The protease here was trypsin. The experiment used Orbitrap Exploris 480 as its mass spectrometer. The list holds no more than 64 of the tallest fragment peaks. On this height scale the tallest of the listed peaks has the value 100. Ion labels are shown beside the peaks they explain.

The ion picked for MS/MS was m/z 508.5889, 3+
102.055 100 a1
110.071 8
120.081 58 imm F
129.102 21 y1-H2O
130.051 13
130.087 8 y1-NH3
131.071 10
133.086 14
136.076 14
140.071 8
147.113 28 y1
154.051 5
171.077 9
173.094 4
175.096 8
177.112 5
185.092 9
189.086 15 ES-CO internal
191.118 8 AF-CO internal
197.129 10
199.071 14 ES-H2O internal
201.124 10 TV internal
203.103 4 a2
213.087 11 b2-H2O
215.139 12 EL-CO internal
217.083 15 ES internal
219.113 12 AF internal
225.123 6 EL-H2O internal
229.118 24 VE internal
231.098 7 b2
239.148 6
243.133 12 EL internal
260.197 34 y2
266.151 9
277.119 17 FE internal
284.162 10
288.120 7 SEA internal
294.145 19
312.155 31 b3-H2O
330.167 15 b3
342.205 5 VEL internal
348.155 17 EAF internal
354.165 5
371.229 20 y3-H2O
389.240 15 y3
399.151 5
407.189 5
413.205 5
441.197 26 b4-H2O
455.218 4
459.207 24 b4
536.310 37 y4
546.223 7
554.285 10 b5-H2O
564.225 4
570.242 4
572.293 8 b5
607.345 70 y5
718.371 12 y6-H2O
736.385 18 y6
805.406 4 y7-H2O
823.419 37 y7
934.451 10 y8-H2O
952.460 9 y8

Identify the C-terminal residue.
That is lysine (K).

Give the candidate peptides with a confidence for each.
ETVELESEAFELK
Posterior probability: 99%
Other contenders: none

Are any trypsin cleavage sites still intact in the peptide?
No, none.

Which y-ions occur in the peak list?
y1, y2, y3, y4, y5, y6, y7 and y8.

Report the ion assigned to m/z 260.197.
m/z 260.197 is y2: the last 2 residues (LK), charge 1+.